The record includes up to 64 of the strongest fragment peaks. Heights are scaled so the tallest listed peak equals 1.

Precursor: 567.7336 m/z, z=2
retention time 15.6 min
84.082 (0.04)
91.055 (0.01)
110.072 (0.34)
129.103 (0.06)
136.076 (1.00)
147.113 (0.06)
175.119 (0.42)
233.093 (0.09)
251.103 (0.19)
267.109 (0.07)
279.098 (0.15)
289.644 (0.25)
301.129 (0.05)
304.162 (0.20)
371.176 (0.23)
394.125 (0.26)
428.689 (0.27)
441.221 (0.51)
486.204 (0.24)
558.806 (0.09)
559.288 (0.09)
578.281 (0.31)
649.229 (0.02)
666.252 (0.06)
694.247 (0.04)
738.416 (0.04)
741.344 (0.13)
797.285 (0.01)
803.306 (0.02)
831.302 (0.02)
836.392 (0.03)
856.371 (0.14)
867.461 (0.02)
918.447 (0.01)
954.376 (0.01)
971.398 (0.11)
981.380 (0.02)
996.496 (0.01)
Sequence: YDDYHHER
Confidence in the match: very strong
Monoisotopic mass: 1133.4526 Da
Share of listed intensity explained: 89%
Backbone bonds with an ion: 7 of 7
From protein: Splicing factor 1 (Sf1, F6SRV1)
Location: 132-139
Taxon: Mus musculus
Fragment annotation: 110.072 Imm-H | 136.076 Imm-Y | 175.119 y1 | 251.103 a2 | 267.109 int HE | 279.098 b2 | 289.644 y4(2+) | 301.129 int YH | 304.162 y2 | 371.176 y5(2+) | 394.125 b3 | 428.689 y6(2+) | 441.221 y3 | 486.204 y7(2+) | 578.281 y4 | 666.252 a5 | 694.247 b5 | 741.344 y5 | 831.302 b6 | 856.371 y6 | 954.376 y7-NH3 | 971.398 y7

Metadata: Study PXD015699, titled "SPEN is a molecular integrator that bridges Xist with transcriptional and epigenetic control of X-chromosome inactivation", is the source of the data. Sample from Mus musculus. Cleaved with trypsin. Instrument = Q Exactive HF-X; fragmentation = HCD.